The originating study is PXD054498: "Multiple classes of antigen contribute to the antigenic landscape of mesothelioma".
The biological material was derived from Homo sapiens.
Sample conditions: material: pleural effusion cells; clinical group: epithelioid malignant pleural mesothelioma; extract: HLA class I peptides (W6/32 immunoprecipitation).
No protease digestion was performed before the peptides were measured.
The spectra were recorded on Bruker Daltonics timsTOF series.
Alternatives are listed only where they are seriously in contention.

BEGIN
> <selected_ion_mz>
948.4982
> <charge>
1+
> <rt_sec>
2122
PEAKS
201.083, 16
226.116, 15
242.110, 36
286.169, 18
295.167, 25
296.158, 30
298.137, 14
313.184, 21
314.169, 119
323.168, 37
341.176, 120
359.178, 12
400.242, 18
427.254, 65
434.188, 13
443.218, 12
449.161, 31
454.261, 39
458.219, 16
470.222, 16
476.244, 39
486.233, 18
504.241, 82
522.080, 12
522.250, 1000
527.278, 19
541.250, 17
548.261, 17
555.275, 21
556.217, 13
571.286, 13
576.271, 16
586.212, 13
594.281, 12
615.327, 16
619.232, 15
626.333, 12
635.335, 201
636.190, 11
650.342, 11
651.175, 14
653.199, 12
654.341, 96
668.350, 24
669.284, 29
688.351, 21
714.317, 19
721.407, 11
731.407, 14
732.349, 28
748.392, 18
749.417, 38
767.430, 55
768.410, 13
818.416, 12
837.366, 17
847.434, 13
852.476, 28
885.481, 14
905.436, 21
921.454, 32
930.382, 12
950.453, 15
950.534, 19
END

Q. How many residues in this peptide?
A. 9 amino acid residues.

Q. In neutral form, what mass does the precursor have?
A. 947.491 Da = 1 × (m/z − 1.00728).

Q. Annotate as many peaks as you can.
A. 522.250: y5; 635.335: y6 +I; 201.083: b2 +EA; 314.169: b3 +I; 427.254: b4 +I; 668.350: b7 +PGS; 767.430: b8 +V; 504.241: y5-H2O; 650.342: b7-H2O; 749.417: b8-H2O; 286.169: a3; 242.110: internal PGS; 341.176: internal PGSV

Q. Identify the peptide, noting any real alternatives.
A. EAIIPGSVY
How sure: 99%

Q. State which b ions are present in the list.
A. b2, b3, b4, b7 and b8.